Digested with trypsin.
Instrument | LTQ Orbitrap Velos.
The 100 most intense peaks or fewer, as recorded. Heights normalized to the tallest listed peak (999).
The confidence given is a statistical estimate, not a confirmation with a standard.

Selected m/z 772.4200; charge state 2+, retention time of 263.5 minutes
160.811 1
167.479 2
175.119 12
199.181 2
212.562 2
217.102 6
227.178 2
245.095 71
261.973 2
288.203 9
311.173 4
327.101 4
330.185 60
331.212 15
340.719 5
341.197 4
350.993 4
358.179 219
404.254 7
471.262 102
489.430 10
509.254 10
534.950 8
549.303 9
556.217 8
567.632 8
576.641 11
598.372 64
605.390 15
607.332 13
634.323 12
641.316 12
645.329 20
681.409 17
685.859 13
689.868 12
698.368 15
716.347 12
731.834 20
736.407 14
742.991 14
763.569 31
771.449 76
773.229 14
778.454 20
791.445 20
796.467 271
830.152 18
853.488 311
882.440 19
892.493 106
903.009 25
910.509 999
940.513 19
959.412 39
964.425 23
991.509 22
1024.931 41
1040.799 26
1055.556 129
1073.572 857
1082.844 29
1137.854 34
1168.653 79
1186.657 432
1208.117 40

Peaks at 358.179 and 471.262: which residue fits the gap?
Observed difference: 113.083. Matching residue: leucine or isoleucine (L/I). Residue mass: 113.084.

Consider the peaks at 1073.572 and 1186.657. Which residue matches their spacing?
The gap comes to 113.085. The residue that fits is leucine or isoleucine (L/I), residue mass 113.084.

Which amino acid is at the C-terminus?
R, arginine.

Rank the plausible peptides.
[Acetyl]-AMILYGGPTPNVIR
Match confidence: near certain

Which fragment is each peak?
175.119 -> y1, 288.203 -> y2, 598.372 -> y5, 796.467 -> y7, 853.488 -> y8, 910.509 -> y9, 1073.572 -> y10, 1186.657 -> y11, 245.095 -> b2, 358.179 -> b3, 471.262 -> b4, 634.323 -> b5, 681.409 -> y6-H2O, 778.454 -> y7-H2O, 892.493 -> y9-H2O, 1055.556 -> y10-H2O, 1168.653 -> y11-H2O, 217.102 -> a2, 330.185 -> a3, 311.173 -> PNV internal

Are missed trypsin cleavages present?
No missed sites.

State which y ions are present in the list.
y1, y2, y5, y7, y8, y9, y10 and y11.

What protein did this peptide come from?
glutathione transferase (GSTF3, A9RSP0), residues 2 to 15.